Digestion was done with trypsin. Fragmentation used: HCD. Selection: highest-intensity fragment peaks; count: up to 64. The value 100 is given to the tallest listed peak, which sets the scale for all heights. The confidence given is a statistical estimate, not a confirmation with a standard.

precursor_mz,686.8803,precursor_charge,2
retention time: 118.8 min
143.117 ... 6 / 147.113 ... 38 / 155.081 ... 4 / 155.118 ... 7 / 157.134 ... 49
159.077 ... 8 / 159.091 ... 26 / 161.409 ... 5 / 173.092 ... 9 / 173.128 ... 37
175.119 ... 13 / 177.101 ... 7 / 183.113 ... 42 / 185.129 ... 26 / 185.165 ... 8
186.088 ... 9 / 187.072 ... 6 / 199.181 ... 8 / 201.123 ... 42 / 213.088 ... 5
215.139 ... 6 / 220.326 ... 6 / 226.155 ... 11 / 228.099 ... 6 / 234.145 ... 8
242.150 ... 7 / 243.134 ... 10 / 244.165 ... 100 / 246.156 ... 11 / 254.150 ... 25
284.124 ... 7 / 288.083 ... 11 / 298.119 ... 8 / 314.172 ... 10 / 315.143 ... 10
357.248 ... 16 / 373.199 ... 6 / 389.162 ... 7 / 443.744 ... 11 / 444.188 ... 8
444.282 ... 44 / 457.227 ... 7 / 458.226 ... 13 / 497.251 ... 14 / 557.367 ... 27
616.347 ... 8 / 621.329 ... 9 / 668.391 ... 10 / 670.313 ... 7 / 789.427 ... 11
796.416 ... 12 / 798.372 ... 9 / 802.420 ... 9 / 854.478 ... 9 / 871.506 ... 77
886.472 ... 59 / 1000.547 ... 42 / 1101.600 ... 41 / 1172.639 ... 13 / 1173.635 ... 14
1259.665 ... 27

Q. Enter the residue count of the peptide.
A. Residues: 12.

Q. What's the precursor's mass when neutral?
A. The expression (m/z − 1.00728) × 2 evaluates to 1371.746 Da.

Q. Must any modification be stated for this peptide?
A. None.

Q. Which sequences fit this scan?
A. LSATEWQISLPK
Posterior probability: 0.99
Other possibilities: none in contention

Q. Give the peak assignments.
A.
244.165  y2+
871.506  y7+
444.282  y4+
201.123  b2+
1000.547  y8+
183.113  b2-H2O+
1101.600  y9+
147.113  y1+
173.128  a2+
1259.665  y11+
557.367  y5+
159.091  immonium W
254.150  b3-H2O+
357.248  y3+
1173.635  y10+ M+1
1172.639  y10+
226.155  y2-H2O+
315.143  int. WQ
668.391  y6-NH3+
173.092  int. AT
798.372  b7-H2O+
854.478  y7-NH3+
621.329  y11-H2O++
444.188  int. EWQ
159.077  int. SA
242.150  int. QI
670.313  b6-H2O+
155.081  int. AT-H2O